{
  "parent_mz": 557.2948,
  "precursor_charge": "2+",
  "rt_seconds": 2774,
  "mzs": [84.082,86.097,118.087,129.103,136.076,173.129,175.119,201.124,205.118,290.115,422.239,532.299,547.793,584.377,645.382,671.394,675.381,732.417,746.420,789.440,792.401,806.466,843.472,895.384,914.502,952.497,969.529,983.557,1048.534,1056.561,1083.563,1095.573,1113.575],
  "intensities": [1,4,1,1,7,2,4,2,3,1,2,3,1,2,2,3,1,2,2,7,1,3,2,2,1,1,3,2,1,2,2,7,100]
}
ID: GSYGSLARFR (confidence 99%)
Explained intensity: 78%
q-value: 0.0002
Taxon: Homo sapiens
Residues the ladder does not order: G4-R8
Matched peaks: prec 1113.575; Imm-Y 136.076; y7-NH3 789.440; Imm-L/I 86.097; y1 175.119; y8 969.529; y7 806.466; y4-NH3 532.299; y6-NH3 732.417; y5-NH3 645.382; y9 1056.561; y8-NH3 952.497; b3-H2O 290.115; b8 792.401
Likely also present: TVAPASSLNVR (2+, m/z 557.82): b2 201.124; y6 675.381; y7 746.420; y8 843.472; y9 914.502

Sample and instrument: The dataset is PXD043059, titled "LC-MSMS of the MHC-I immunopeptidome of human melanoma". Species sampled: Homo sapiens. Sample details: extract: MHC class I immunoprecipitated peptides. There was no protease digestion in this experiment. The data come from orbitrap.